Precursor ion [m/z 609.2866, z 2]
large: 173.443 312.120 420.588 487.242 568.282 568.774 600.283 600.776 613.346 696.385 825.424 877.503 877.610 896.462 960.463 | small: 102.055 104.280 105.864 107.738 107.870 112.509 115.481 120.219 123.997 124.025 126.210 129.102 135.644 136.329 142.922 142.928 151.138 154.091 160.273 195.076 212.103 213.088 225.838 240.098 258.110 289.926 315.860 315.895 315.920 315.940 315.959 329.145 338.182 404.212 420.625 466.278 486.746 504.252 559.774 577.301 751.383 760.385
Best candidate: QEAEM[+15.9949]FKRY (0.99)
Molecular formula: C53H80N14O17S
Theoretical neutral mass: 1216.5547 Da
Cleavages seen: 6 of 8
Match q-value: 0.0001
Stretches of unproven order: Q1-E2, R8-Y9
Fragment matches:
ion	m/z
y2	338.182
y3	466.278
y4	613.346
y5	760.385
y7	960.463
b2	258.110
b3	329.145
y5-CH4SO	696.385
y6-CH4SO	825.424
y7-CH4SO	896.462
b2-H2O	240.098
b3-NH3	312.120
precursor-H2O 2+	600.283
precursor-NH3 2+	600.776
immonium E	102.055

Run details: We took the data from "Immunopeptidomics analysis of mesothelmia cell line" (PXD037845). The sample was obtained from Homo sapiens. HLA class I immunopeptidome of a patient-derived epithelioid mesothelioma cell line, explored to find candidate tumor antigens (cancer testis antigens, endogenous retrovirus-derived and modified peptides) for vaccines. HLA-I peptides were immunoprecipitated from one cell line and fractionated into 10 pooled RP-HPLC fractions, each analysed by LC-MS/MS. Protease treatment was omitted before the peptides were measured. Acquired on Orbitrap Fusion.